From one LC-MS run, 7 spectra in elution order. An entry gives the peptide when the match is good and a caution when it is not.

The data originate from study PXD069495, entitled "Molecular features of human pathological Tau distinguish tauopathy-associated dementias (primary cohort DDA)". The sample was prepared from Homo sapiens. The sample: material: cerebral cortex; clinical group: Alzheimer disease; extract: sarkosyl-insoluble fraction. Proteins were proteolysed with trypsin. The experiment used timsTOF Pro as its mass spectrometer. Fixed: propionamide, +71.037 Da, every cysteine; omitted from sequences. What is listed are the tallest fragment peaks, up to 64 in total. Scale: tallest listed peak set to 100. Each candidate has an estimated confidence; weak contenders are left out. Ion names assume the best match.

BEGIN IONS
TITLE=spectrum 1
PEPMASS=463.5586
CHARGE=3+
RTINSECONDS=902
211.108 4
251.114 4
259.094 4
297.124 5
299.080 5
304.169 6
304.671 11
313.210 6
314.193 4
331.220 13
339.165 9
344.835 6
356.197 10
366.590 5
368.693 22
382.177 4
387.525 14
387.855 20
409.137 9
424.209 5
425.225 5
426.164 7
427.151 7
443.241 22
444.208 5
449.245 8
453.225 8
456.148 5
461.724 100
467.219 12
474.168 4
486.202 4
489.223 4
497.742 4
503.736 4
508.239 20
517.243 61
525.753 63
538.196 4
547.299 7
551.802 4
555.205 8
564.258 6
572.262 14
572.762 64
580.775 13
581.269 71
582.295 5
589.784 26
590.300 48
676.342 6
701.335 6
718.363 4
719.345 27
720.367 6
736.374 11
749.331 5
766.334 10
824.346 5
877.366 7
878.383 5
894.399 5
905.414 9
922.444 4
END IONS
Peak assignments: y2 +RR (331.220) | y4 2+ +FE (304.169) | y5 +E (736.374) | y5 2+ (368.693) | y7 +GE (922.444) | y7 2+ (461.724) | y8 2+ +Q (525.753) | y9 2+ +Q (589.784) | b2 +(-18.01)-EV (211.108) | b3 +Q (339.165) | b4 +Q (467.219) | y2-H2O (313.210) | y2-NH3 (314.193) | y3-NH3 (443.241) | y4-NH3 (590.300) | y5-H2O (718.363) | y5-NH3 (719.345) | y6-H2O 2+ (424.209) | y7-NH3 (905.414) | y8-NH3 2+ (517.243) | y9-H2O 2+ (580.775) | y9-NH3 2+ (581.269) | int. EE (259.094) | int. VQQ (356.197)
Rank 1: (-18.01)-EVQQGEEFERR
ID confidence: likely

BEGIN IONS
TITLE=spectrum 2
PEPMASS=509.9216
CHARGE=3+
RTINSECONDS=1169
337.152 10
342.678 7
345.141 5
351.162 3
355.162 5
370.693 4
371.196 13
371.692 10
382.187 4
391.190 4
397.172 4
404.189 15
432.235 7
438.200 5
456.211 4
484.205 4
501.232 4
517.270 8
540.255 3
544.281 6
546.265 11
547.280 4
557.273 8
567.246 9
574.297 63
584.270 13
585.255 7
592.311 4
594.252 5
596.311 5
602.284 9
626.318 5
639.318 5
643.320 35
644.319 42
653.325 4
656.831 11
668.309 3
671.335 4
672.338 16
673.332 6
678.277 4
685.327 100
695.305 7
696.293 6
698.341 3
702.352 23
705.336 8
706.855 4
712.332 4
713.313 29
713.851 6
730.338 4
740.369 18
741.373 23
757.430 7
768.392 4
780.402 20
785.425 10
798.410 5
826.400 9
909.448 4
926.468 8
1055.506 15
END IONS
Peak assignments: y3 +NDR (404.189) | y4 +L (517.270) | y5 +G (574.297) | y6 +Q(-17.03) (685.327) | y7 +L (798.410) | y8 +Q (926.468) | y9 +E (1055.506) | y10 2+ +K (592.311) | y11 2+ +E (656.831) | y12 2+ +N (713.851) | b3 +TNE (345.141) | b5 +KE (602.284) | b6 +Q (730.338) | y5-NH3 (557.273) | y6-NH3 (668.309) | y7-H2O (780.402) | y7-NH3 2+ (391.190) | y8-NH3 (909.448) | y12-NH3 2+ (705.336) | b4-NH3 (456.211) | b5-H2O (584.270) | b5-NH3 (585.255) | b6-H2O (712.332) | b6-NH3 (713.313) | b7-NH3 (826.400) | int. EQL (371.196) | int. NEKE (501.232)
Rank 1: TNEKEQLQ(-17.03)GLNDR
ID confidence: unlikely
Other candidates: TNEKEQ(-17.03)LQGLNDR - unlikely

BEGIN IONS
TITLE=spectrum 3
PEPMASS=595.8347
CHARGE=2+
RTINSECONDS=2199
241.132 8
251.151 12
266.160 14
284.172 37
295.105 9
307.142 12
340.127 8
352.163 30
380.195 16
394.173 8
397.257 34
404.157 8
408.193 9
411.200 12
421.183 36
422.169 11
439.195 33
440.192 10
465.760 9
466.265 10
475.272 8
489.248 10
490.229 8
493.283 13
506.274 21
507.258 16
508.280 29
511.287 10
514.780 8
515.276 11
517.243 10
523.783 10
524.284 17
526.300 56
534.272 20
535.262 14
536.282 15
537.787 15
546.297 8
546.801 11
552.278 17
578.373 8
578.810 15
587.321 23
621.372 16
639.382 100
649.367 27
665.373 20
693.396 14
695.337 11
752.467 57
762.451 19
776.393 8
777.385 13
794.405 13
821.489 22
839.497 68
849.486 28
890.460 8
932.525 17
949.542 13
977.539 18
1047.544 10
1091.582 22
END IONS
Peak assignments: y2 +FW (352.163) | y3 +S (439.195) | y4 +L (552.278) | y9 (977.539) | b8 (639.382) | b9 +L (752.467) | b10 +S (839.497) | y3-H2O (421.183) | y4-H2O (534.272) | b8-H2O (621.372) | b10-H2O (821.489) | precursor-NH3 2+ (587.321)
Rank 1: GVGLAAAVLSFW
ID confidence: likely

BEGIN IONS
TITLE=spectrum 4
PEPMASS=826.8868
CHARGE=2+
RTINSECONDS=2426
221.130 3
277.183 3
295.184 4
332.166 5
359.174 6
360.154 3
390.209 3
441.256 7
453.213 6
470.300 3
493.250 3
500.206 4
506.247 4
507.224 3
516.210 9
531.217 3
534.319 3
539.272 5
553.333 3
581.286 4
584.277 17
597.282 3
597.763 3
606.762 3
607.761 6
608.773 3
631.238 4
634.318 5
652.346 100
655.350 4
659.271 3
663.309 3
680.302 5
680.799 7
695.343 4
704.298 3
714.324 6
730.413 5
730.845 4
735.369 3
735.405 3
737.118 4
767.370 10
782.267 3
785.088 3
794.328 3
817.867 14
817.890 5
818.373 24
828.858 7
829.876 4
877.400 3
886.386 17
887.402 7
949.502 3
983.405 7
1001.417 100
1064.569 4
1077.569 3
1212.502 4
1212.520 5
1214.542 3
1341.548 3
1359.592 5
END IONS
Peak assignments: y3 +FFK (441.256) | y5 +PN (652.346) | y6 +D (767.370) | y9 2+ +RED (584.277) | b8 (886.386) | b9 +D (1001.417) | b11 +PN (1212.520) | b11 2+ (606.762) | b12 +F (1359.592) | b12 2+ (680.302) | b9-H2O (983.405) | b11-H2O 2+ (597.763) | b12-H2O (1341.548) | precursor-H2O 2+ (817.867) | precursor-NH3 2+ (818.373) | int. PNF (359.174) | int. DRED (516.210) | b12 2+ isotope (680.799)
Rank 1: EAVADREDDPNFFK
ID confidence: possible

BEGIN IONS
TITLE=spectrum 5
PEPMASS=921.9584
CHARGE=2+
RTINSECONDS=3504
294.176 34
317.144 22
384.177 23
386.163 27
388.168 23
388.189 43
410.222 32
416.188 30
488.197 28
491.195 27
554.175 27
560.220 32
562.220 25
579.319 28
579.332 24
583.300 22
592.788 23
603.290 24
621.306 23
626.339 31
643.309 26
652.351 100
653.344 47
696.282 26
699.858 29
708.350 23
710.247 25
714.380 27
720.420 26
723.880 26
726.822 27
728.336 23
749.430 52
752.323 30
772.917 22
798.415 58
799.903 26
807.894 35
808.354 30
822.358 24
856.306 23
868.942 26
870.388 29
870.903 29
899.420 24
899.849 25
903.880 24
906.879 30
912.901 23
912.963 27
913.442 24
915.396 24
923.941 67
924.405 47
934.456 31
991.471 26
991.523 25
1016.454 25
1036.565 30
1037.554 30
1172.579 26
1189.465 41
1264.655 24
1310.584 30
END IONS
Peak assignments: y5 (579.319) | y7 +GL (749.430) | y10 +SSL (1036.565) | b4 (317.144) | b5 +A (388.189) | b6 +C (562.220) | y13-NH3 (1264.655) | precursor-H2O 2+ (912.963) | precursor-NH3 2+ (913.442)
Rank 1: ASSAACSSASSLGLGLAYR
ID confidence: possible

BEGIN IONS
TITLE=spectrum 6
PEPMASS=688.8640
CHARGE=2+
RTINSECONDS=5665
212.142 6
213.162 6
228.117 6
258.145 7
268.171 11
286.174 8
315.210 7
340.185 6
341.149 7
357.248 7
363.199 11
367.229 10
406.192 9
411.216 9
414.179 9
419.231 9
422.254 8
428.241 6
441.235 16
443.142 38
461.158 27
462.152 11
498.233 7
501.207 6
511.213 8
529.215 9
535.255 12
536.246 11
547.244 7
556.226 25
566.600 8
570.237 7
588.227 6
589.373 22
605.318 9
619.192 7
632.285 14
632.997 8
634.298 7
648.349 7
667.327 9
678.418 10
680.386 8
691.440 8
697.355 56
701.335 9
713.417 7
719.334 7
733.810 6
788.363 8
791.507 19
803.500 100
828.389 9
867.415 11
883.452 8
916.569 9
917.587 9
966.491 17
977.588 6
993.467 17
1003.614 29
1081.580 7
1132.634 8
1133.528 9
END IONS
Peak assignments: y3 +TSR (363.199) | y5 +LL (589.373) | y7 +LT (803.500) | y8 +I (916.569) | y9 +S (1003.614) | b4 (461.158) | b7 +ILT (788.363) | b4-H2O (443.142) | b5-H2O (556.226) | b8-H2O (883.452)
Rank 1: DEESILTLLTSR
ID confidence: likely

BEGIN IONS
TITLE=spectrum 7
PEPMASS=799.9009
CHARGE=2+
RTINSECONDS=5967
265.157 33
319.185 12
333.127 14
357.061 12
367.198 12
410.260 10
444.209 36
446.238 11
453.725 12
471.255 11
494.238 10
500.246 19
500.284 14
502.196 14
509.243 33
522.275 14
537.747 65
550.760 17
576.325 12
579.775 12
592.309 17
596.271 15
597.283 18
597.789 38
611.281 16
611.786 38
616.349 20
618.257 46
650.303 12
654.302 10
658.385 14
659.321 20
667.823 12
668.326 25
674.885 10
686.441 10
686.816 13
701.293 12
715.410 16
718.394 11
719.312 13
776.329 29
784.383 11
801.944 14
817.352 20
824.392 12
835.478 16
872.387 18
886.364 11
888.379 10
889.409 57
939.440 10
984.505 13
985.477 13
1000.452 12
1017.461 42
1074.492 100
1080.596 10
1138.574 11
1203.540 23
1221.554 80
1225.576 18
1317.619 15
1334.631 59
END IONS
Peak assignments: y2 +VF (265.157) | b4 (444.209) | b5 +C (618.257) | b6 +T (719.312) | b7 +G (776.329) | b8 +L (889.409) | b9 +Q (1017.461) | b10 +G (1074.492) | b11 +F (1221.554) | b12 +L (1334.631) | y10-NH3 (1138.574) | b6-H2O (701.293) | b8-NH3 (872.387) | b9-NH3 (1000.452) | b11-H2O (1203.540) | b12-NH3 (1317.619) | int. LQGF (446.238)
Rank 1: LSDQCTGLQGFLVF
ID confidence: confident
Chemical formula: C72H111N17O22S; Precursor error: +3.9 ppm; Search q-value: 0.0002; Taxon: Homo sapiens